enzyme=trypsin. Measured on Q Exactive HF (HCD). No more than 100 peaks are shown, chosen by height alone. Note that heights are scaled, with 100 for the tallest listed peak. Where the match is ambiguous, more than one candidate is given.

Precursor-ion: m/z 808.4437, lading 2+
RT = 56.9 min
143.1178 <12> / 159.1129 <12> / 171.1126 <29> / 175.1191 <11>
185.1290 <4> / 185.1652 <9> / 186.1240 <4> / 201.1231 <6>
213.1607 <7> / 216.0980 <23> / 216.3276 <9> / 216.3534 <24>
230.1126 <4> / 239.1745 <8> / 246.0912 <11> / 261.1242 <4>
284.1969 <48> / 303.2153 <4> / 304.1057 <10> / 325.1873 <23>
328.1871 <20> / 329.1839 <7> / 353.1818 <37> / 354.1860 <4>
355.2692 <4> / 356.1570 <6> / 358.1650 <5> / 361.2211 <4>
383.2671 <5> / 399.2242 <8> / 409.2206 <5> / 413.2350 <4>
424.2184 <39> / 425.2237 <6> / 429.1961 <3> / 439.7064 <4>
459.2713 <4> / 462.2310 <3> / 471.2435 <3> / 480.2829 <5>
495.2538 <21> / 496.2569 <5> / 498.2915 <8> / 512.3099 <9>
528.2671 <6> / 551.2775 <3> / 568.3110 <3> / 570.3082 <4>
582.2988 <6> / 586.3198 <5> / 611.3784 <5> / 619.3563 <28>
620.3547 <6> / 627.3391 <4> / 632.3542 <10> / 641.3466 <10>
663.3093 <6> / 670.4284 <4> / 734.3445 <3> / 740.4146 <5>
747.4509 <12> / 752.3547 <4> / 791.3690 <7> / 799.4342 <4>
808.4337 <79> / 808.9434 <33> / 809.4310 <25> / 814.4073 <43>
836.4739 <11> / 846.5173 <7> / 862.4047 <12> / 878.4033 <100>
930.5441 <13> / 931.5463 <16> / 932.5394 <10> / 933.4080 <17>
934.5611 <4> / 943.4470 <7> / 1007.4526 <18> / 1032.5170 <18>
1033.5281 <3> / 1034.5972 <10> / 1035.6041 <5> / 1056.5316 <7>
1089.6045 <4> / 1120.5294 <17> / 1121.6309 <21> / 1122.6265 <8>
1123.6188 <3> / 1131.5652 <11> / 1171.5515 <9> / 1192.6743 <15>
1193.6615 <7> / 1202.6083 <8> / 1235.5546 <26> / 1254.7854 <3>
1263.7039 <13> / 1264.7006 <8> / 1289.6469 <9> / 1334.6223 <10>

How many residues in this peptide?
Residue count: 16.

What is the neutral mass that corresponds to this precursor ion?
Using (m/z − 1.00728) × 2, the mass is 1614.873 Da.

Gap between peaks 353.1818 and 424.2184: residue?
The match is alanine (A): gap 71.0366, residue mass 71.0371.

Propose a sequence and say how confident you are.
(pyro)-QAAVAASTSVKPIFSR, confident

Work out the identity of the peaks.
y1 at 175.1191, internal AAS at 230.1126, a4 at 325.1873, internal VAAS at 329.1839, b4 at 353.1818, b4 isotope at 354.1860, y3 at 409.2206, b5 at 424.2184, b5 isotope at 425.2237, b6 at 495.2538, b6 isotope at 496.2569, y5 at 619.3563, y5 isotope at 620.3547, y12²⁺ at 632.3542, y6 at 747.4509, b9-H2O at 752.3547, precursor-H2O²⁺ at 799.4342, y7 at 846.5173, y9 at 1034.5972, y9 isotope at 1035.6041, y10 at 1121.6309, y10 isotope at 1122.6265, y11 at 1192.6743, y12 at 1263.7039, y12 isotope at 1264.7006